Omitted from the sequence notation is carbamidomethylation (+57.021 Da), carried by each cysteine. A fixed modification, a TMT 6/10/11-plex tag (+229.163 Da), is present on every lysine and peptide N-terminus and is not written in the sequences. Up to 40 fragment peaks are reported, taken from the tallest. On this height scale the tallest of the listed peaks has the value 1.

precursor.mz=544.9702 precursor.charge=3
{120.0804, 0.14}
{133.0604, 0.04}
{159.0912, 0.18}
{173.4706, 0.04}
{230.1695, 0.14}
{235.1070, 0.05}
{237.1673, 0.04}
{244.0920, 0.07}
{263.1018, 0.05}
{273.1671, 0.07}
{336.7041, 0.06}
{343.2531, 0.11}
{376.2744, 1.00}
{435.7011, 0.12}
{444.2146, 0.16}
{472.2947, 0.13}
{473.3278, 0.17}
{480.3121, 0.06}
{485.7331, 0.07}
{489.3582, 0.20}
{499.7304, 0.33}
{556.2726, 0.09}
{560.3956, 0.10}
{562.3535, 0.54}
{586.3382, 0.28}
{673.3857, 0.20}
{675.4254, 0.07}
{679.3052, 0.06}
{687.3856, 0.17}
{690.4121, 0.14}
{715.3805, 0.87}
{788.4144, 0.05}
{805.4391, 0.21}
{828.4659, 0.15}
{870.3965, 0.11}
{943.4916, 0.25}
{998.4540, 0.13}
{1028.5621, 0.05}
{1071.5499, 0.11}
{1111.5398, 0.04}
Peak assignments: 159.0912: Imm-W, 230.1695: whole tag, 244.0920: internal EN, 273.1671: y2-NH3++, 343.2531: b1, 376.2744: y1, 472.2947: b2, 562.3535: y2, 586.3382: b3, 673.3857: y3-NH3, 687.3856: a4, 690.4121: y3, 715.3805: b4, 788.4144: y4-NH3, 805.4391: y4, 828.4659: b5, 943.4916: b6, 1071.5499: b7
Suggested sequence: IENELDQWK [0.99]
Mass error: -2.3 ppm; Intensity explained: 68%; Bond coverage: 8 of 8; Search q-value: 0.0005; Protein: Nuclease-like protein (CTHT_0061690, G0SFD8); Organism: Chaetomium thermophilum; Precursor neutral mass: 1631.889 Da
Likely interfering peptide: HICDDQLMDFDALK (4+, m/z 545.53): 480.3121: b2, 489.3582: y2, 560.3956: y3, 675.4254: y4, 870.3965: b5, 998.4540: b6, 1111.5398: b7

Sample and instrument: Species: Thermochaetoides thermophila. Sample details: strain: CGMCC 3.17990; material: mycelium; medium: CCM medium; time: 3 days growth; temperature: 30, 50 and 55 °C mixed in one TMT set; fraction: 11. Digested with trypsin. Instrument = Q Exactive Plus; fragmentation = HCD.